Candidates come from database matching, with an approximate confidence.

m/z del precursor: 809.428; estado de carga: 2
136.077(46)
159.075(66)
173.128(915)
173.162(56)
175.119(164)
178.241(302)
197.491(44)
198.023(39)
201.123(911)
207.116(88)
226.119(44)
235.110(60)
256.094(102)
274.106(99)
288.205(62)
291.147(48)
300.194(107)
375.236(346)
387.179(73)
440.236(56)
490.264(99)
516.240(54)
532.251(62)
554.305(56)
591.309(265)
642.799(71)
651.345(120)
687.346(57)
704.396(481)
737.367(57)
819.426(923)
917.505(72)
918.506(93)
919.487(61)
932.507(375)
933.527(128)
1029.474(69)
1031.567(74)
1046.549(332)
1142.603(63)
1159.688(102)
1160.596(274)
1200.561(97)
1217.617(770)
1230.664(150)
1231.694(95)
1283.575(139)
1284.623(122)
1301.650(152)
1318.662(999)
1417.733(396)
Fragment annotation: y1 (175.12), y2 (288.21), y3 (375.24), y4 (490.26), y5 (591.31), y6 (704.40), y7 (819.43), y8 (932.51), y9 (1046.55), y10 (1160.60), y11 (1217.62), y12 (1318.66), y13 (1417.73), b2 (201.12), b3 (300.19), a2 (173.13), int(TG) (159.08)
Putative IDs:
- TVVTGNNIDLTDSLR, almost certain, 99%
Mods: none
Chemical formula: C67H116N20O26
Calculated monoisotopic mass: 1616.8370 Da
Intensity explained: 72%
Bonds covered: 13 of 14
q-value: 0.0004
From protein: Uncharacterized protein (I4F81_001090, A0ACC3BL97)
Precursor neutral mass: 1616.841 Da

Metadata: The sample derives from Pyropia haitanensis. Recorded for this sample: material: thalli; treatment: desiccation to 5% relative water content. Enzyme: trypsin. Mass spectrometer: Orbitrap Fusion Lumos. Fragmentation method: HCD.